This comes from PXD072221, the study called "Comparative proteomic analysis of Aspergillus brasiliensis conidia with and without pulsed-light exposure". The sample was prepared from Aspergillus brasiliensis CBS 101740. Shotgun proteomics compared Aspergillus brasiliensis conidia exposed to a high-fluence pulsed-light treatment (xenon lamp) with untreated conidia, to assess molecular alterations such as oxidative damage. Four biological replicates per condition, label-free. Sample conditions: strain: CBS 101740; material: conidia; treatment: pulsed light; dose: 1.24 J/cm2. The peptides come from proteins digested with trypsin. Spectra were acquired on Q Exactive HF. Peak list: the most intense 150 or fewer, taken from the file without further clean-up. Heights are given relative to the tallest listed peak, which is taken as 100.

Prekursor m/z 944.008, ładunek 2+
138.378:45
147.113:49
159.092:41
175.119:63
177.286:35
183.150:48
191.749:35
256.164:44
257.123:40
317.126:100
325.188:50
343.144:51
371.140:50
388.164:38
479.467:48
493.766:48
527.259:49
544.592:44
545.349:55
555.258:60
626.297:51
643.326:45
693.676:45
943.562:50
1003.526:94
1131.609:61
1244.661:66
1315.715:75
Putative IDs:
1. MNAALAAIQGSGWAWLVK	90%
Molecular formula: C87H135N23O22S
Calculated mass: 1885.9873 Da
Matched intensity: 62%
Neutral mass: 1886.001 Da
Order not shown by the fragments: M1-A3, L5-A6, G10-A14, W15-V17
Matched peaks:
y1+ 147.113
imm(W) 159.092
internal AAL 256.164
internal NAA 257.123
b3+ 317.126
b4-NH3+ 371.140
b4+ 388.164
y9-NH3++ 493.766
y4+ 545.349
b6-NH3+ 555.258
b7-NH3+ 626.297
b7+ 643.326
y9+ 1003.526
y10+ 1131.609
y11+ 1244.661
y12+ 1315.715